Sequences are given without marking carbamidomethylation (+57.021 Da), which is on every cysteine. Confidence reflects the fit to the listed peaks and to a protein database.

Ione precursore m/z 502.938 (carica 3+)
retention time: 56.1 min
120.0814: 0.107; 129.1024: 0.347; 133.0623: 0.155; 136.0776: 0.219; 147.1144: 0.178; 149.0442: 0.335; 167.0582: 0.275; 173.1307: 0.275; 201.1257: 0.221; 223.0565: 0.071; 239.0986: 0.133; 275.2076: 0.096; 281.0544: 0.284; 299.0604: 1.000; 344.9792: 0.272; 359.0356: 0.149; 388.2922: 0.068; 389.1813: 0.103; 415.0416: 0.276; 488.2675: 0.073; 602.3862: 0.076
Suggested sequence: LSPGMQQYVDIKK
Posterior probability: 90%
Mods: none
Share of listed intensity explained: 31%
Bonds covered: 5 of 12
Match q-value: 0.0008
Source protein: DNA mismatch repair protein MutS (mutS, Q04I96)
Taxon: Streptococcus pneumoniae
Order taken from the database: L1-S2, P3-Y8, V9-D10
What each peak is: 129.1024 y1-H2O | 136.0776 immonium Y | 147.1144 y1 | 173.1307 a2 | 201.1257 b2 | 275.2076 y2 | 388.2922 y3 | 602.3862 y5

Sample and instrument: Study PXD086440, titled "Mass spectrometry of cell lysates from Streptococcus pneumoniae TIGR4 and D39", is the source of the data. Species in the dataset: Streptococcus pneumoniae TIGR4 and Streptococcus pneumoniae D39. Digestion enzyme: trypsin. The instrument in this experiment was Q Exactive HF.